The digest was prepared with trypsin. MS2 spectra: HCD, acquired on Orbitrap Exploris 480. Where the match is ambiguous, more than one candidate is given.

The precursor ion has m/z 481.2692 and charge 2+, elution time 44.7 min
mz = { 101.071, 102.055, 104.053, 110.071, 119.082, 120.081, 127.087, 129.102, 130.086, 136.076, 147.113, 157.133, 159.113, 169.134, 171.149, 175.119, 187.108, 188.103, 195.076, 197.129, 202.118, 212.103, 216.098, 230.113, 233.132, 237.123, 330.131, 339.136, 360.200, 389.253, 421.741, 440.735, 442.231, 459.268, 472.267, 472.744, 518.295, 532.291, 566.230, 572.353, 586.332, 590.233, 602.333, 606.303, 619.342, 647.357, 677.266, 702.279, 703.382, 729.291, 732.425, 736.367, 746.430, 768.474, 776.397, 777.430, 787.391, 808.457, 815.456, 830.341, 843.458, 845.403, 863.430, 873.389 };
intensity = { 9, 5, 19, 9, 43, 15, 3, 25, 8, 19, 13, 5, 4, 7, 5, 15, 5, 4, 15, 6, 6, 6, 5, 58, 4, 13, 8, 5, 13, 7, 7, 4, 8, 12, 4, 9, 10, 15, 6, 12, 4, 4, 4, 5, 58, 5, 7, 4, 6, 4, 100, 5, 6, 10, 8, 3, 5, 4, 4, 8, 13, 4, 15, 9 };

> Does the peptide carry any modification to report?
No modification to report.

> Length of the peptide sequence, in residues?
It has 8 residues.

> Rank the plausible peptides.
* TQITETLR	0.99

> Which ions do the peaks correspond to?
- 101.071: imm(Q)
- 102.055: imm(E)
- 175.119: y1+
- 202.118: a2+
- 212.103: b2-H2O+
- 230.113: b2+
- 389.253: y3+
- 421.741: y7-H2O++
- 472.267: precursor-H2O++
- 518.295: y4+
- 619.342: y5+
- 732.425: y6+
- 843.458: y7-NH3+
Likely also present: RGDM[+15.9949]NSPVLVGGAR (3+), giving y4+ 360.200, y5+ 459.268, y6+ 572.353, b5+ 590.233, b6+ 677.266, y8+ 768.474, b8+ 873.389